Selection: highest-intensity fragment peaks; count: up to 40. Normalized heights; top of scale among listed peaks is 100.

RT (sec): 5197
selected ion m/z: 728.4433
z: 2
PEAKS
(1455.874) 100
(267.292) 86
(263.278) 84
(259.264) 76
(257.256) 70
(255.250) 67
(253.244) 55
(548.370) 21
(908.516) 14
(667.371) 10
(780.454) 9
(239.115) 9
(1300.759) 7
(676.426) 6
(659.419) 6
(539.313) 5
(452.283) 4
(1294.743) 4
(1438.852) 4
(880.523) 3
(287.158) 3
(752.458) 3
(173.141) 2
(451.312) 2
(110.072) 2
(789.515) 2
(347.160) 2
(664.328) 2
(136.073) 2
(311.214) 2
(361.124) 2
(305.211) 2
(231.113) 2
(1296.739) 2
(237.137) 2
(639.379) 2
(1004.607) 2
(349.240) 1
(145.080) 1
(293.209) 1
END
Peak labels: 451.312 y1 +K(tmtpro); 548.370 y2 +P; 676.426 y3 +Q; 789.515 y4 +I; 1004.607 y6 +SQ; 452.283 b1 +(tmtpro)-F; 539.313 b2 +S; 667.371 b3 +Q; 780.454 b4 +I; 908.516 b5 +Q; 639.379 a3; 752.458 a4; 880.523 a5; 1455.874 prec; 305.211 whole tag
Proposed sequence: (tmtpro)-FSQIQPK(tmtpro)
ID confidence: 90%
Calculated mass: 1454.8742 Da
Precursor error: -1.5 ppm
Matched intensity: 27%
Backbone bonds with an ion: 6 of 6
Measured neutral mass: 1454.872 Da
Order not shown by the fragments: none

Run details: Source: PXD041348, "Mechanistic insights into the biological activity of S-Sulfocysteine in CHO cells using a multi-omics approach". Sample origin: Cricetulus griseus. Sample conditions: run type: fraction series; strain: CHO-K1 GS; material: cells; extract: tryptic peptides, high pH reversed-phase fraction; fraction: fraction 4. Proteolysis: trypsin. Tandem mass spectra were obtained on timsTOF Pro.